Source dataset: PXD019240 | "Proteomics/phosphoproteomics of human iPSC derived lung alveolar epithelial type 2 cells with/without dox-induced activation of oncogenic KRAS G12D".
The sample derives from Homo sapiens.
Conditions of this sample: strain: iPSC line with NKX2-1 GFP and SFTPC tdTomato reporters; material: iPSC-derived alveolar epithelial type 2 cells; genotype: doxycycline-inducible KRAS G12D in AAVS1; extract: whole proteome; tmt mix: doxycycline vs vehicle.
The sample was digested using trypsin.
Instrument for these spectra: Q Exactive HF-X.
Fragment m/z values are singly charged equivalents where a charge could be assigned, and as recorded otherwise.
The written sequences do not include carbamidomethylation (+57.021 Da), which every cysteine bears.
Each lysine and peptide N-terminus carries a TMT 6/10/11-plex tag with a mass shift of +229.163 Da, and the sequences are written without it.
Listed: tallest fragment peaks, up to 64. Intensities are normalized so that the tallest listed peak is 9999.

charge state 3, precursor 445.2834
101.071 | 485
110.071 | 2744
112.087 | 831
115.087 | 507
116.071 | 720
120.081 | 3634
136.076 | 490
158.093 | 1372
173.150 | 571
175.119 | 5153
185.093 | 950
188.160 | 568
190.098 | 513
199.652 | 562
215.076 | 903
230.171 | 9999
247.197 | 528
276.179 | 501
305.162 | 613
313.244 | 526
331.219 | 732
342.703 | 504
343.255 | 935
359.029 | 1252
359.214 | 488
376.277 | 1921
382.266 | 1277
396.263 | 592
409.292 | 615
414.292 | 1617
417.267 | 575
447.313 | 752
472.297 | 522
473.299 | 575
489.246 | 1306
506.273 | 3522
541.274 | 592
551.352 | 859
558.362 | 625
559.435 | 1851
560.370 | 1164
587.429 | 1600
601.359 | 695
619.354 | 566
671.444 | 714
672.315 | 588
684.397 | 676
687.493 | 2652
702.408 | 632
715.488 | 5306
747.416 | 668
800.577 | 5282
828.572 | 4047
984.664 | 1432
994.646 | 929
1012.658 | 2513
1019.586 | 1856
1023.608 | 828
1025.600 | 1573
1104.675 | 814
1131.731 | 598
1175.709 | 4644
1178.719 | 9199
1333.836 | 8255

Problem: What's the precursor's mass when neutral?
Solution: First m/z − 1.00728, then × 3: 1332.828 Da.

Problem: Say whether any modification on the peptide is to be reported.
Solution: None.

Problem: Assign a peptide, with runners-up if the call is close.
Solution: KQIPSFR, very high

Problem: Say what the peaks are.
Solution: cleaved tag (230.171); precursor (1333.836); b2 (715.488); a3 (800.577); y1 (175.119); b3 (828.572); F immonium (120.081); y4 (506.273); a2 (687.493); b5 (1012.658); a1 (559.435); b1 (587.429); a5 (984.664); y1-NH3 (158.093); y4-NH3 (489.246); b5-H2O (994.646); R-NH3 immonium (112.087); y6 (747.416); y2-NH3 (305.162); y5 (619.354); Q immonium (101.071)

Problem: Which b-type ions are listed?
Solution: b1, b2, b3 and b5.

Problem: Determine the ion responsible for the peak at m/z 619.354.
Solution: m/z 619.354, ion y5, the last 5 residues (IPSFR), charge 1+.

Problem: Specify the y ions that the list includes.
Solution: y1, y4, y5 and y6.